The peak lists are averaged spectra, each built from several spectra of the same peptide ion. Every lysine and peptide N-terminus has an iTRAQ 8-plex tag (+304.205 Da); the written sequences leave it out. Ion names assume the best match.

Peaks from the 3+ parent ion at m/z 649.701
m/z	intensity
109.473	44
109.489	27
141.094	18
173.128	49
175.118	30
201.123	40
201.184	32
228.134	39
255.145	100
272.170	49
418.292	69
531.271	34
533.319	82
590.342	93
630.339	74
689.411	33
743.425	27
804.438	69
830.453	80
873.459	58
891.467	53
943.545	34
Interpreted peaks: 175.118 = y1 +R; 272.170 = y2 +P; 531.271 = y4 +QM; 630.339 = y5 +V; 743.425 = y6 +I; 830.453 = y7 +S; 943.545 = y8 +L; 418.292 = b1 +L; 533.319 = b2 +D; 590.342 = b3 +G; 689.411 = b4 +V; 804.438 = b5 +D; 891.467 = b6 +S; 255.145 = y2-NH3; 873.459 = b6-H2O; 173.128 = int SL-CO; 201.123 = int SL; 228.134 = int VQ
Interpretation: LDGVDSLLSIVQMPR - 0.99
Elemental formula: C78[13C]7H147N22[15N]O26S; Calculated monoisotopic mass: 1946.0814 Da; Order not shown by the fragments: Q12-M13

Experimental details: The biological source of the sample is Arabidopsis thaliana. MS2 fragmentation method: HCD.